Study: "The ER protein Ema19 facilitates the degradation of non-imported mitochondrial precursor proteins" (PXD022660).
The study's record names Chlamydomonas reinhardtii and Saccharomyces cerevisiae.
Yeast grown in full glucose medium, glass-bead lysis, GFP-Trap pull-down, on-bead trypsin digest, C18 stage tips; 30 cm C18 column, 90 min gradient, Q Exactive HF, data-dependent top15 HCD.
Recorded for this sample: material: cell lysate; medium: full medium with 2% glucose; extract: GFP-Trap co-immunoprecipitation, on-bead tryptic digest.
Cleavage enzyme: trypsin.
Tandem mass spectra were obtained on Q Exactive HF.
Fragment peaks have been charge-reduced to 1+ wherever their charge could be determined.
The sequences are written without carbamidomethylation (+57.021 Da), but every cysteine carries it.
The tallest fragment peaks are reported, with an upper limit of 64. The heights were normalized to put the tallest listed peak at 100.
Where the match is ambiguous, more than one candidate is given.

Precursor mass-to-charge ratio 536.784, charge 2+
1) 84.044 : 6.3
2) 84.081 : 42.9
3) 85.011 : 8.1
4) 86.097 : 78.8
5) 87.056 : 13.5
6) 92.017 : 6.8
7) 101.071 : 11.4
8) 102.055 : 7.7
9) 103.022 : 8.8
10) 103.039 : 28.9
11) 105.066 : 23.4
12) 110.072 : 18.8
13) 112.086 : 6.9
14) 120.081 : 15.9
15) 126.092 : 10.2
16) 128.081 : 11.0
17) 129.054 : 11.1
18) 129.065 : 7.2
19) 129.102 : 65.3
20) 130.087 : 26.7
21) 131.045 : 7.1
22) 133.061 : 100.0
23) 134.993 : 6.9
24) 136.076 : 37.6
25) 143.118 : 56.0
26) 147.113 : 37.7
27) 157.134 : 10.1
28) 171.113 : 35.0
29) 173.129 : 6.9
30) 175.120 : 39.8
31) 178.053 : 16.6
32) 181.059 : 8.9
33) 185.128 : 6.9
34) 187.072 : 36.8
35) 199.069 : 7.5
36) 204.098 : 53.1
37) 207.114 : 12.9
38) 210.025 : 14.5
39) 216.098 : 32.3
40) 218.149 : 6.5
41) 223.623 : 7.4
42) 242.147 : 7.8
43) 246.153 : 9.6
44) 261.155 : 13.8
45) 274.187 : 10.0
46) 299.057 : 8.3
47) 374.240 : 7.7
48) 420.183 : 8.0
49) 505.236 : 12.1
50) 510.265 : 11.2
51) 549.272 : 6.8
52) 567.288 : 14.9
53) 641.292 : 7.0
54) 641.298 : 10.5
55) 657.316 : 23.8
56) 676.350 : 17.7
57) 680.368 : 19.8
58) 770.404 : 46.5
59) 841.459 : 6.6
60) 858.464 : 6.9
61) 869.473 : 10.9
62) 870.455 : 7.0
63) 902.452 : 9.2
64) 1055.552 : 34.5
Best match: KAAEEAGIVAN
P(correct): 65%
Also possible: none in contention
Neutral mass: 1071.553 Da
Peak assignments: [(133.061, "y1"), (86.097, "immonium L/I"), (204.098, "y2"), (770.404, "b8"), (84.081, "immonium K-NH3"), (187.072, "y2-NH3"), (657.316, "b7"), (87.056, "immonium N"), (869.473, "b9"), (102.055, "immonium E"), (84.044, "immonium E-H2O")]